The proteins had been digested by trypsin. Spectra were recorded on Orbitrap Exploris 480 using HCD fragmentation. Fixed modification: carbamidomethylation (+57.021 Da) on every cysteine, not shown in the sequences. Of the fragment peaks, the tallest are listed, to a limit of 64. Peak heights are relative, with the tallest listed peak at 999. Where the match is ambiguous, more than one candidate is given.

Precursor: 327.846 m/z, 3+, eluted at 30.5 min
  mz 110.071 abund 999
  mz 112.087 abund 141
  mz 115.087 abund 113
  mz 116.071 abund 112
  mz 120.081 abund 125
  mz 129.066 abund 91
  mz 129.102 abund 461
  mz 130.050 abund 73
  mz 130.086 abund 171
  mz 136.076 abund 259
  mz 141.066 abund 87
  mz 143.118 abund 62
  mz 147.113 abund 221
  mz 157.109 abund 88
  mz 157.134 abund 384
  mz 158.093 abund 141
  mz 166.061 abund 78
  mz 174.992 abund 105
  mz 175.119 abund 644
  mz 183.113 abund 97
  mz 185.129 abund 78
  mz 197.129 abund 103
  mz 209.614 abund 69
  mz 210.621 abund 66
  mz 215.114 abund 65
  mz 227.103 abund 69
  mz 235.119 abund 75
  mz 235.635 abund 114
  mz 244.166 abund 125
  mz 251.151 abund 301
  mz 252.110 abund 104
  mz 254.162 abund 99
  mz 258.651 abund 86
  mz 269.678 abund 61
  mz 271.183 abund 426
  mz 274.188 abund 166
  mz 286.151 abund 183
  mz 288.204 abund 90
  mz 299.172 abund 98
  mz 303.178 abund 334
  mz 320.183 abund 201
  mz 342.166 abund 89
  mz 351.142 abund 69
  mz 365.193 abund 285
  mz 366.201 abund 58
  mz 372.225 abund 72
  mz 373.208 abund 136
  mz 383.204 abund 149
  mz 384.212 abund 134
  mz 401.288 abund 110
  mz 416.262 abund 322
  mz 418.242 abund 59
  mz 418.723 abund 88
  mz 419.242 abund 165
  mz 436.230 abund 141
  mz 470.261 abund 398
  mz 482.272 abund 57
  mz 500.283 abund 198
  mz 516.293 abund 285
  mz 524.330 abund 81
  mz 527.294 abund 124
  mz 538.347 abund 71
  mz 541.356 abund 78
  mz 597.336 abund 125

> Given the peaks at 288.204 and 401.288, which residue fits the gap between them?
Here the gap is 113.084, a match for leucine or isoleucine (L/I) with its residue mass of 113.084.

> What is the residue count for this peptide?
9 amino acid residues.

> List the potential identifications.
GANSNHIIR - almost certain

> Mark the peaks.
175.119 is y1+; 288.204 is y2+; 401.288 is y3+; 538.347 is y4+; 269.678 is y4++; 129.066 is b2+; 157.109 is y1-H2O+; 158.093 is y1-NH3+; 418.723 is y7-NH3++; 215.114 is a3+; 365.193 is int. NHI; 110.071 is immonium H; 112.087 is immonium R-NH3

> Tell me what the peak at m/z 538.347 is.
Assignment for m/z 538.347: y4+, i.e. the last 4 residues (HIIR), charge 1+.

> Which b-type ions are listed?
b2.

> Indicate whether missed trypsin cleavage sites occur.
No missed cleavages.